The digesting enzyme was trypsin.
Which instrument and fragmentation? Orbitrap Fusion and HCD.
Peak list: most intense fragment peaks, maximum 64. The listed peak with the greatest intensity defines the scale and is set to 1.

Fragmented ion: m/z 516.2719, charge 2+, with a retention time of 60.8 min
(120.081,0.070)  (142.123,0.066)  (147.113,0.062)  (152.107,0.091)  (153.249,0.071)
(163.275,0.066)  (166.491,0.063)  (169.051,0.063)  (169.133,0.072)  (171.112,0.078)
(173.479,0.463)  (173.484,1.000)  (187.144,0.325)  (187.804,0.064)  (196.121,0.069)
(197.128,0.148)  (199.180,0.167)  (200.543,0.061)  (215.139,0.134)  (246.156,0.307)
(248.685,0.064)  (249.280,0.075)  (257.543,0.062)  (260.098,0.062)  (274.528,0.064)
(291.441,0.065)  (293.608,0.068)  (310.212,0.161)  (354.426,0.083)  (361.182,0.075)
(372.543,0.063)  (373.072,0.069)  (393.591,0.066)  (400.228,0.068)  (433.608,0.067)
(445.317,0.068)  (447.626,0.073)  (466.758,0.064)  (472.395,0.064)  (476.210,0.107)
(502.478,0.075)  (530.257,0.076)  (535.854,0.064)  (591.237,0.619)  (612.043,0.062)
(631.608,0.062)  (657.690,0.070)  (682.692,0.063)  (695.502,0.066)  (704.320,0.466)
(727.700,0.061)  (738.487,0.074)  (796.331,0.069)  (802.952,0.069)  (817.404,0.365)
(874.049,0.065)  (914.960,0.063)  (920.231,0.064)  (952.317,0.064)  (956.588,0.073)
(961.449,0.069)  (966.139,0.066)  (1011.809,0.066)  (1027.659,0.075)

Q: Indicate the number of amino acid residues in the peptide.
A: It has 9 residues.

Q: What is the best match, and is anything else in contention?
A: LTLIN[+0.9840]DDAR (confidence 99%)

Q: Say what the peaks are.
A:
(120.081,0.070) [unknown]  (142.123,0.066) [unknown]  (147.113,0.062) [unknown]  (152.107,0.091) [unknown]  (153.249,0.071) [unknown]
(163.275,0.066) [unknown]  (166.491,0.063) [unknown]  (169.051,0.063) [unknown]  (169.133,0.072) [unknown]  (171.112,0.078) [unknown]
(173.479,0.463) [unknown]  (173.484,1.000) [unknown]  (187.144,0.325) [a2]  (187.804,0.064) [unknown]  (196.121,0.069) [unknown]
(197.128,0.148) [b2-18]  (199.180,0.167) [unknown]  (200.543,0.061) [unknown]  (215.139,0.134) [b2]  (246.156,0.307) [y2]
(248.685,0.064) [unknown]  (249.280,0.075) [unknown]  (257.543,0.062) [unknown]  (260.098,0.062) [unknown]  (274.528,0.064) [unknown]
(291.441,0.065) [unknown]  (293.608,0.068) [unknown]  (310.212,0.161) [b3-18]  (354.426,0.083) [unknown]  (361.182,0.075) [y3]
(372.543,0.063) [unknown]  (373.072,0.069) [unknown]  (393.591,0.066) [unknown]  (400.228,0.068) [unknown]  (433.608,0.067) [unknown]
(445.317,0.068) [unknown]  (447.626,0.073) [unknown]  (466.758,0.064) [unknown]  (472.395,0.064) [unknown]  (476.210,0.107) [y4]
(502.478,0.075) [unknown]  (530.257,0.076) [unknown]  (535.854,0.064) [unknown]  (591.237,0.619) [y5]  (612.043,0.062) [unknown]
(631.608,0.062) [unknown]  (657.690,0.070) [unknown]  (682.692,0.063) [unknown]  (695.502,0.066) [unknown]  (704.320,0.466) [y6]
(727.700,0.061) [unknown]  (738.487,0.074) [unknown]  (796.331,0.069) [unknown]  (802.952,0.069) [unknown]  (817.404,0.365) [y7]
(874.049,0.065) [unknown]  (914.960,0.063) [unknown]  (920.231,0.064) [unknown]  (952.317,0.064) [unknown]  (956.588,0.073) [unknown]
(961.449,0.069) [unknown]  (966.139,0.066) [unknown]  (1011.809,0.066) [unknown]  (1027.659,0.075) [unknown]

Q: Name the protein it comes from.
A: thermospermine synthase (SPS1m, D5LAY0), residues 136 to 144; the same sequence is also encoded elsewhere (other genes: 1).

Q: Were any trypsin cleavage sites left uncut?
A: Zero.